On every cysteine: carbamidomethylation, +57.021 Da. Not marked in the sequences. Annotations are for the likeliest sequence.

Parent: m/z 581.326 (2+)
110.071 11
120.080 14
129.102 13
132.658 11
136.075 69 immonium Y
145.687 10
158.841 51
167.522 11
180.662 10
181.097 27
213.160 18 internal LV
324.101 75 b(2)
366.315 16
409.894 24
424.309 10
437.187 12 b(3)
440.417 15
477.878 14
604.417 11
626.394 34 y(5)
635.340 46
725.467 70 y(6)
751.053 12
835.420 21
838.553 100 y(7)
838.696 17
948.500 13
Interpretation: YCLVLQPLR
Certainty: 90%
Modified residues: only the fixed ones
Formula: C53H88N14O13S
Monoisotopic mass: 1160.6376 Da
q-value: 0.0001
From protein: Palmitoyltransferase ZDHHC12 (ZDHHC12, Q96GR4)
Position in protein: 101-109
Species: Homo sapiens
Precursor neutral mass: 1160.637 Da

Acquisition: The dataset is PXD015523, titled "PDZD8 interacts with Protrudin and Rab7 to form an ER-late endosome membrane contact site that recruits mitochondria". Source species: Homo sapiens. The digest was prepared with trypsin. Mass spectrometer used: Q Exactive Plus. The peak lists were processed by MaxQuant, which moves fragments of known charge to their 1+ m/z.